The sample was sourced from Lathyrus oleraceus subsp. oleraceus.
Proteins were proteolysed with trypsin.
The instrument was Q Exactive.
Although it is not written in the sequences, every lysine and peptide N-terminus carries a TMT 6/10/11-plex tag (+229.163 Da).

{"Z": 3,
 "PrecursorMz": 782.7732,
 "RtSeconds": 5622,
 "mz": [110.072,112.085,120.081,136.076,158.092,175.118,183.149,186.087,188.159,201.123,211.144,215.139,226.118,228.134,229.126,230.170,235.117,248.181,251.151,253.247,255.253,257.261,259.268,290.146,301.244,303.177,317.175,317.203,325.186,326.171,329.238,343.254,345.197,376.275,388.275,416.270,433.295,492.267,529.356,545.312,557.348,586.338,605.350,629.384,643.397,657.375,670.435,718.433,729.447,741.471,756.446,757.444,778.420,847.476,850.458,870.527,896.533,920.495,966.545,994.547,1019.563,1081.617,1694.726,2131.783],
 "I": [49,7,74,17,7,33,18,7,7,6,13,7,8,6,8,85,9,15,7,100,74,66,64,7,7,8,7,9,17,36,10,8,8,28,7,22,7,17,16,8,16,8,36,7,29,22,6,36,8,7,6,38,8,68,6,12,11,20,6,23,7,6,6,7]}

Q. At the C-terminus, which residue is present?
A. R, arginine.

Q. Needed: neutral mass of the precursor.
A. Neutral mass: 2345.298 Da; formula: (m/z − 1.00728) × 3.

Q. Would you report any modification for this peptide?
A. No, there is none to report.

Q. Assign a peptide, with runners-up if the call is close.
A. DFLLEFLSANAITAVHLSR
Chance of being right: 0.99

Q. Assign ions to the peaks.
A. 175.118 is y1 | 896.533 is y8 | 1081.617 is y10 | 345.197 is b1 | 492.267 is b2 | 605.350 is b3 | 718.433 is b4 | 847.476 is b5 | 994.547 is b6 | 158.092 is y1-NH3 | 317.203 is a1 | 966.545 is a6 | 110.072 is immonium H | 112.085 is immonium R-NH3 | 120.081 is immonium F | 230.170 is cleaved tag

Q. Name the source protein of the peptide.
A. argininosuccinate lyase (KIW84_051596, A0A9D5AG87, Pisum sativum), residues 307 to 325 (shared; other genes: 6).

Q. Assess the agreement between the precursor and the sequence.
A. The m/z calculates to 782.7722, so the error is +1.3 ppm.

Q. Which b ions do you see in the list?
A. b1, b2, b3, b4, b5 and b6.